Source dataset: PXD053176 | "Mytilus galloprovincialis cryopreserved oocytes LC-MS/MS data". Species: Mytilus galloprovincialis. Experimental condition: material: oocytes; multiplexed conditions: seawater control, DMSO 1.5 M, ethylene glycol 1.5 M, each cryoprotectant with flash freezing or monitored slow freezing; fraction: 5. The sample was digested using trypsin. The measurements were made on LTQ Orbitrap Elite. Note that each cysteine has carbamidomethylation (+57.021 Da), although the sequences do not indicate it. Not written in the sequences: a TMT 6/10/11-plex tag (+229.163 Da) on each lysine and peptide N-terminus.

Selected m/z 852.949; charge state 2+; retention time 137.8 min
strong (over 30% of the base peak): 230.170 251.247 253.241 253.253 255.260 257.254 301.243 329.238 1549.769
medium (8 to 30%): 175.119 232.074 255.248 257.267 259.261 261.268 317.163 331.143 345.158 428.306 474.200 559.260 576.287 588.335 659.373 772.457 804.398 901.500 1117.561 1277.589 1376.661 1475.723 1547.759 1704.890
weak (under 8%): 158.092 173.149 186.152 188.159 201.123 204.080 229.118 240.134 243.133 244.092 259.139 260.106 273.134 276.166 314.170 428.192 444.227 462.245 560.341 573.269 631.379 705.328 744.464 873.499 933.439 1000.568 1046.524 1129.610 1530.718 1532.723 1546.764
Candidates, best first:
* VVCAIEVENWTR (confidence 99%)
Chemical formula: C72[13C]4H122N19[15N]O22S | Calculated mass: 1703.8868 Da | Backbone bonds with an ion: 11 of 11 | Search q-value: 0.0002 | Source protein: Uncharacterized protein (MGAL_10B016888, A0A8B6EW25) | Taxon: Mytilus galloprovincialis | Residues the ladder does not order: none
Explained peaks: 175.12 -> y(1), 276.17 -> y(2), 462.25 -> y(3), 576.29 -> y(4), 705.33 -> y(5), 804.40 -> y(6), 933.44 -> y(7), 1046.52 -> y(8), 1117.56 -> y(9), 1277.59 -> y(10), 1376.66 -> y(11), 329.24 -> b(1), 428.31 -> b(2), 588.34 -> b(3), 659.37 -> b(4), 772.46 -> b(5), 901.50 -> b(6), 1000.57 -> b(7), 1129.61 -> b(8), 158.09 -> y(1)-NH3, 259.14 -> y(2)-NH3, 559.26 -> y(4)-NH3, 301.24 -> a(1), 560.34 -> a(3), 631.38 -> a(4), 744.46 -> a(5), 873.50 -> a(6), 1704.89 -> p, 314.17 -> internal AIE, 331.14 -> internal VCA, 345.16 -> internal CAI, 444.23 -> internal VCAI, 474.20 -> internal CAIE, 230.17 -> tag ion